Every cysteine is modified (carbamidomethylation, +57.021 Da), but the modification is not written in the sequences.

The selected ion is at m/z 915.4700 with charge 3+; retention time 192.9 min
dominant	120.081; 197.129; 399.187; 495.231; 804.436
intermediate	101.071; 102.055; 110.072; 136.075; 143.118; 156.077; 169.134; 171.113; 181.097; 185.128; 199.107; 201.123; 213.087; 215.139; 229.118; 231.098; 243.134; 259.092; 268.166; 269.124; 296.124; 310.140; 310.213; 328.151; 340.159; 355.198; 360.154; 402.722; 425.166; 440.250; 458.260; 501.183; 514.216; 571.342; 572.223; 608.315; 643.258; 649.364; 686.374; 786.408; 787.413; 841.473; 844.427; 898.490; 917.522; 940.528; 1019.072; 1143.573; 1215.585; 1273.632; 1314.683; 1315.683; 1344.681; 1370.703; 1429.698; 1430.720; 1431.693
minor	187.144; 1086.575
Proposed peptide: LATATLDTGLEEVDPTEALPVLPGNAH
Probability: 99%
Competing matches: none
Mods: none | Calculated mass: 2743.3916 Da | Precursor mass error: -1.3 ppm | Intensity explained: 76% | Observed mass: 2743.388 Da
Fragment assignments: E immonium 102.055, H immonium 110.072, int(GL-CO) 143.118, y1+ 156.077, int(PV-CO) 169.134, int(GL) 171.113, int(PT-H2O) 181.097, b2+ 185.128, int(TL-CO) 187.144, int(PV) 197.129, int(PT) 199.107, int(LD-CO) 201.123, int(DP) 213.087, int(TL) 215.139, int(LD) 229.118, int(TE) 231.098, int(LE) 243.134, int(EE) 259.092, b3-H2O+ 268.166, int(PGN) 269.124, int(PTE-H2O) 310.140, int(LPV) 310.213, int(PTE) 328.151, int(PGNA) 340.159, int(PTEA) 399.187, y8++ 402.722, b5-H2O+ 440.250, b5+ 458.260, y5+ 495.231, b6+ 571.342, y6+ 608.315, b7+ 686.374, b8+ 787.413, y8+ 804.436, b9+ 844.427, y9+ 917.522, b11+ 1086.575, b13+ 1314.683, y13+ 1315.683, b14+ 1429.698, y14+ 1430.720

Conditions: organism=Homo sapiens. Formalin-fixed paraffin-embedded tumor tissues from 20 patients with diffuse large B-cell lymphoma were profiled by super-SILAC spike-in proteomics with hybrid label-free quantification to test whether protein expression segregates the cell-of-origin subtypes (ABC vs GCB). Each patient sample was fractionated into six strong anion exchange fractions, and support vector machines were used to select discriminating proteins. Conditions of this sample: material: formalin-fixed paraffin-embedded tumor tissue; clinical group: diffuse large B-cell lymphoma; mixed: patient tumor and super-SILAC cell line standard; extract: tryptic peptides, strong anion exchange fractionation. The method of fragmentation was HCD.